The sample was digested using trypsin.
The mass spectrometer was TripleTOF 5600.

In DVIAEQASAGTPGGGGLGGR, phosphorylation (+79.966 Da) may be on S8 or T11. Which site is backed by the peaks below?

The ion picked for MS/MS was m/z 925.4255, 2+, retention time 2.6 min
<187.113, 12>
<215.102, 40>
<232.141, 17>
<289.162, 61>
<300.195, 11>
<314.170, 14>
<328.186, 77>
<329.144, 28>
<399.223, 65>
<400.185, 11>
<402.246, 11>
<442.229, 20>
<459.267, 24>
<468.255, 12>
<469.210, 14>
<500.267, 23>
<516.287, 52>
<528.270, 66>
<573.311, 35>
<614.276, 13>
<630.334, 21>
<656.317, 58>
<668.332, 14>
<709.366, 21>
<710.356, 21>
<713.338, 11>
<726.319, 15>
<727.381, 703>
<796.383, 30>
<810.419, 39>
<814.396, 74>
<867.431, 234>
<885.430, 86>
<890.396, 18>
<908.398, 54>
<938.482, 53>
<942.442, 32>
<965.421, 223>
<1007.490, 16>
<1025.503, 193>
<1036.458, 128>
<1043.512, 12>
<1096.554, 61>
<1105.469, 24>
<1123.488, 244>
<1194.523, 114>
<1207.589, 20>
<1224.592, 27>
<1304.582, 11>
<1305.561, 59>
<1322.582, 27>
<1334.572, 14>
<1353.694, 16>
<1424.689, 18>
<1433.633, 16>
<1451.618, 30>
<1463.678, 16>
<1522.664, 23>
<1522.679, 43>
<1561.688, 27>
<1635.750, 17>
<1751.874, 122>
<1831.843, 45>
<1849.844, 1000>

The site is T11: DVIAEQASAGT(ph)PGGGGLGGR. Putting the modification on T11 matches b9 at 885.430, y11 at 965.421 and y12 at 1036.458; putting it on S8 does not.

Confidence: 99%
Ion assignments: 232.141 (y2) | 289.162 (y3) | 402.246 (y4) | 459.267 (y5) | 516.287 (y6) | 573.311 (y7) | 630.334 (y8) | 727.381 (y9) | 908.398 (y10) | 965.421 (y11) | 1036.458 (y12) | 1194.523 (y14) | 1322.582 (y15) | 1451.618 (y16) | 726.319 (y16 2+) | 1522.664 (y17) | 1635.750 (y18) | 215.102 (b2) | 328.186 (b3) | 399.223 (b4) | 528.270 (b5) | 656.317 (b6) | 814.396 (b8) | 885.430 (b9) | 942.442 (b10) | 1334.572 (b14) | 1561.688 (b17) | 710.356 (y9-NH3) | 810.419 (y10-H3PO4) | 890.396 (y10-H2O) | 938.482 (y12-H3PO4) | 1096.554 (y14-H3PO4) | 1224.592 (y15-H3PO4) | 1304.582 (y15-H2O) | 1305.561 (y15-NH3) | 1433.633 (y16-H2O) | 1424.689 (y17-H3PO4) | 796.383 (b8-H2O) | 867.431 (b9-H2O) | 1025.503 (b11-H3PO4) | 1105.469 (b11-H2O) | 300.195 (a3) | 1849.844 (p) | 314.170 (int. IAE) | 329.144 (int. AEQ) | 400.185 (int. AEQA) | 442.229 (int. IAEQ)